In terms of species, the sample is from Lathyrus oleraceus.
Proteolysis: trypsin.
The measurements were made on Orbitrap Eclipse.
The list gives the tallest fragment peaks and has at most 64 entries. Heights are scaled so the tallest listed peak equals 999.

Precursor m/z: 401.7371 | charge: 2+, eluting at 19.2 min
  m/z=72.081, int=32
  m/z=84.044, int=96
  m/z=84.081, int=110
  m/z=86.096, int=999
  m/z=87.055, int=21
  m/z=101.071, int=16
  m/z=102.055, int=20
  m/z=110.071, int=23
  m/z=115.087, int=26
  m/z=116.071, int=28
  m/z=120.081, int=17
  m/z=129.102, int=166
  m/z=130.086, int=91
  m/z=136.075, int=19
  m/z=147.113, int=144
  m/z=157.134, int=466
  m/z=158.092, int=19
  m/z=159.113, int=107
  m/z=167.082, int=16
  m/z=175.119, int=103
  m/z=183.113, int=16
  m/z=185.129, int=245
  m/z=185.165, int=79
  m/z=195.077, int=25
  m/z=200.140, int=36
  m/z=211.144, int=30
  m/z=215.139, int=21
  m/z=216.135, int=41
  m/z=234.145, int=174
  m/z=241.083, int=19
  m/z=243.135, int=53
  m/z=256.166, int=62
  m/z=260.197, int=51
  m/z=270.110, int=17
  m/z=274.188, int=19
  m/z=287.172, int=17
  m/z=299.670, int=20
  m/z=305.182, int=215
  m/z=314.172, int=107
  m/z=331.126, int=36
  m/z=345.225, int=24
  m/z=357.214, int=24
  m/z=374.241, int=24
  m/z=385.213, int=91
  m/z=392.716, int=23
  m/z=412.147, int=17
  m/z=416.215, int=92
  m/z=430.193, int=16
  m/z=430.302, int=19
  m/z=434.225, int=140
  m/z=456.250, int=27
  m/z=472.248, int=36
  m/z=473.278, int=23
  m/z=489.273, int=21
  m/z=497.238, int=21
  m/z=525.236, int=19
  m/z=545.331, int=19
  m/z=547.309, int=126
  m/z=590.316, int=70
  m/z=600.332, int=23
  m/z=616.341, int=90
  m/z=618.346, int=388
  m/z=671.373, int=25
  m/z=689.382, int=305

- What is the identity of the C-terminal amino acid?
  K, that is, lysine.

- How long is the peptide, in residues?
  Peptide length = 8 residues.

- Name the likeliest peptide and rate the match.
  1. LAALEASK (0.99)

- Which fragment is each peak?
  {"147.113": "y1", "234.145": "y2", "305.182": "y3", "434.225": "y4", "547.309": "y5", "618.346": "y6", "689.382": "y7", "185.129": "b2", "256.166": "b3", "129.102": "y1-H2O", "130.086": "y1-NH3", "216.135": "y2-H2O", "287.172": "y3-H2O", "416.215": "y4-H2O", "600.332": "y6-H2O", "671.373": "y7-H2O", "157.134": "a2", "215.139": "int(LE-CO)", "243.135": "int(LE)", "314.172": "int(ALE)", "84.044": "imm E-H2O", "84.081": "imm K-NH3", "86.096": "imm L/I", "102.055": "imm E"}

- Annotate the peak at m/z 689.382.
  The peak at m/z 689.382 is the ion y7, which here means the last 7 residues (AALEASK), charge 1+.

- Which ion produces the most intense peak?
  The peak at m/z 86.096 is imm L/I: the immonium ion of leucine or isoleucine.